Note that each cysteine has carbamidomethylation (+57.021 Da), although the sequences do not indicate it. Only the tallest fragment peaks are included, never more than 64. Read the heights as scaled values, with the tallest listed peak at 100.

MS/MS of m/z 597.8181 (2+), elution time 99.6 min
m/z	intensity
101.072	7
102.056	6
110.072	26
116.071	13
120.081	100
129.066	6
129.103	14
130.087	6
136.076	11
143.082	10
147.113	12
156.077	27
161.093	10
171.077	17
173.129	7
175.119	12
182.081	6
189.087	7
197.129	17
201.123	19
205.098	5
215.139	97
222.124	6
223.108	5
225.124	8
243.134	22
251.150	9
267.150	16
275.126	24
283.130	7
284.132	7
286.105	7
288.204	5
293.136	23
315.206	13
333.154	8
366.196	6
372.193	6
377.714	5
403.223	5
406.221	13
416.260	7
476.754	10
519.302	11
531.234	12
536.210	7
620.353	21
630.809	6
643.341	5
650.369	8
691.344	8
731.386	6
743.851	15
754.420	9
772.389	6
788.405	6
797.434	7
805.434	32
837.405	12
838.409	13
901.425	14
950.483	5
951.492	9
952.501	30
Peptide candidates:
- EIFGQTIIHH [0.99]
Elemental formula: C55H83N15O15 | Explained intensity: 58% | Bond coverage: 7 of 9 | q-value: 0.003 | Organism: Homo sapiens | Observed mass: 1193.622 Da | Stretches of unproven order: E1-I2, G4-Q5
Explained peaks:
y1	156.08
y2	293.14
y3	406.22
y4	519.30
y5	620.35
y7	805.43
y7^2	403.22
y8	952.50
y8^2	476.75
b2	243.13
y2-H2O	275.13
y6-NH3	731.39
y6-NH3^2	366.20
y7-NH3	788.41
b2-H2O	225.12
b3-H2O	372.19
b7-NH3	772.39
a1	102.06
a2	215.14
internal-FG	205.10
internal-IH	251.15
internal-FGQ	333.15
imm Q	101.07
imm H	110.07
imm F	120.08

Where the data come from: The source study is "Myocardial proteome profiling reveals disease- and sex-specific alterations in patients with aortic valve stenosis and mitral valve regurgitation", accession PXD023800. Species of origin: Homo sapiens. Sample conditions: run type: pooled QC; method: Q Exactive HF-X, label-free data-dependent acquisition, unfractionated. Digestion: trypsin. The fragments were produced by HCD.